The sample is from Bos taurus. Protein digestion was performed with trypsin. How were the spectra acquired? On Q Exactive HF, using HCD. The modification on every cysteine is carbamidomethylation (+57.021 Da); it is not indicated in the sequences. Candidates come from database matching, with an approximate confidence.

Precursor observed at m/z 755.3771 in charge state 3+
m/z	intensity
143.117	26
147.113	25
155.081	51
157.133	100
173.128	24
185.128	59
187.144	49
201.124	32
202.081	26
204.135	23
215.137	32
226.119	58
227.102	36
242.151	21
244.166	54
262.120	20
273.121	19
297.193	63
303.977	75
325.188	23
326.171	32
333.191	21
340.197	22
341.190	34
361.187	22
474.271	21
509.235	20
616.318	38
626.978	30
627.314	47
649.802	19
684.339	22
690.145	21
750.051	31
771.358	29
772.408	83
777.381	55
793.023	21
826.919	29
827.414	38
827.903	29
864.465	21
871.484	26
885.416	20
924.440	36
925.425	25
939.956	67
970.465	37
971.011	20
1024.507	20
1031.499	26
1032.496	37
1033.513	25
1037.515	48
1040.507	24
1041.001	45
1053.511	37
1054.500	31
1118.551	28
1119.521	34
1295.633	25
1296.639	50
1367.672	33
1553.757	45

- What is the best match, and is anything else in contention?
  LAGGSPEVWAGSVGHTFGYFPK
Confidence: 99%

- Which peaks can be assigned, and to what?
  m/z 147.113: y1
m/z 157.133: a2
m/z 185.128: b2
m/z 202.081: int. GGS
m/z 242.151: b3
m/z 244.166: y2
m/z 273.121: int. AGGS
m/z 326.171: int. PEV
m/z 684.339: y13²⁺
m/z 777.381: y14²⁺
m/z 826.919: y15²⁺
m/z 827.414: b17²⁺
m/z 939.956: y17²⁺
m/z 1031.499: y20-H2O²⁺
m/z 1040.507: y20²⁺
m/z 1041.001: y20²⁺+i
m/z 1053.511: y9
m/z 1296.639: y12
m/z 1367.672: y13
m/z 1553.757: y14

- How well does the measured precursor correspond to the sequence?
  Compared with the calculated m/z (755.3760), the error amounts to +1.4 ppm.